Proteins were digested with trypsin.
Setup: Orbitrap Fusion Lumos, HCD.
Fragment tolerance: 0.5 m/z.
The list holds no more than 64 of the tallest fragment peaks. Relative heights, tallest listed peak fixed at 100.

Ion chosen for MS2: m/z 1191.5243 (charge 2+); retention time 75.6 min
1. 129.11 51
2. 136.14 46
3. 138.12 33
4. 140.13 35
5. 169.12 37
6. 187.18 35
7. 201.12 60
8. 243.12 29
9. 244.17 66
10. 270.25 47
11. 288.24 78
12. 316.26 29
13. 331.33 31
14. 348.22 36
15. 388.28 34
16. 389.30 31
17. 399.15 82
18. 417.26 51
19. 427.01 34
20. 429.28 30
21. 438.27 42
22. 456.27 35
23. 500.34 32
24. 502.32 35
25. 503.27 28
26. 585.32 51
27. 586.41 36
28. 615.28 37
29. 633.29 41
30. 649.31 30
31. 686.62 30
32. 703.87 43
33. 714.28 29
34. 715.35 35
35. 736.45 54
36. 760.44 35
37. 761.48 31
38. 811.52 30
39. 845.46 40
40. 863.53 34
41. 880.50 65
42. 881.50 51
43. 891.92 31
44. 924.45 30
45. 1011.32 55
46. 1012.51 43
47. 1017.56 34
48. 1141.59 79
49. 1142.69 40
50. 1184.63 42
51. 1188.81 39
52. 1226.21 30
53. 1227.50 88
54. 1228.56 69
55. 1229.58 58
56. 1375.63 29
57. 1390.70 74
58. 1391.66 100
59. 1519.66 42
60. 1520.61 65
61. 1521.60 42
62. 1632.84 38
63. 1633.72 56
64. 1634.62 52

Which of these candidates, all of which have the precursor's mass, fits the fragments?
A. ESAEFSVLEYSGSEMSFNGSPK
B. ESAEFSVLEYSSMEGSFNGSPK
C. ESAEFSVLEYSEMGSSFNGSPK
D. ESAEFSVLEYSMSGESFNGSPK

Choice C, ESAEFSVLEYSEMGSSFNGSPK. Totals of matched b and y ions: 14 for A, 14 for B, 16 for C and 14 for D.

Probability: 99%
Assignments: {"imm(Y)": 136.14, "y(2)+": 244.17, "b(3)-H2O+": 270.25, "b(3)+": 288.24, "y(3)+": 331.33, "y(4)+": 388.28, "b(4)+": 417.26, "y(5)+": 502.32, "b(6)-H2O+": 633.29, "y(6)+": 649.31, "y(7)+": 736.45, "y(14)++": 760.44, "b(8)-H2O+": 845.46, "b(8)+": 863.53, "y(9)+": 880.50, "y(12)+": 1227.50, "y(12)+ isotope": 1228.56, "y(13)+": 1390.70, "y(14)+": 1519.66, "y(15)+": 1632.84}